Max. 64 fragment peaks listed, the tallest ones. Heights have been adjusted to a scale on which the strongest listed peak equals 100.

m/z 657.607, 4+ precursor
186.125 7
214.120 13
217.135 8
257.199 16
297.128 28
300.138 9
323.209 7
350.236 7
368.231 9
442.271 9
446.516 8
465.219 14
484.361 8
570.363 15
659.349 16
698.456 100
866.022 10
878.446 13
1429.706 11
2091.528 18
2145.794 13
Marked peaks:
y2+ +MF 297.128
y4+ +PA 465.219
y8+ 878.446
b2+ +KK 257.199
b4+ +KV 484.361
b6+ +VD 698.456
internal PAM 300.138
internal KAPA 368.231
internal KVVD 442.271
Assignment: KKKVVDPFSKKDWYDVKAPAMF
Certainty: 90%
Modified residues: none; Chemical formula: C125H191N29O31S; Bond coverage: 6 of 21; Protein's organism: Homo sapiens; Stretches of unproven order: K3-V4, V5-D6, P7-Y14, D15-A18, P19-A20, M21-F22

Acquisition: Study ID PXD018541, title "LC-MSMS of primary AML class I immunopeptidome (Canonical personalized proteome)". The sample is from Homo sapiens. Sample conditions: material: leukemic blasts; clinical group: acute myeloid leukemia; extract: MHC class I peptides. No protease digestion was performed before the peptides were measured. Tandem mass spectra were obtained on Q Exactive HF.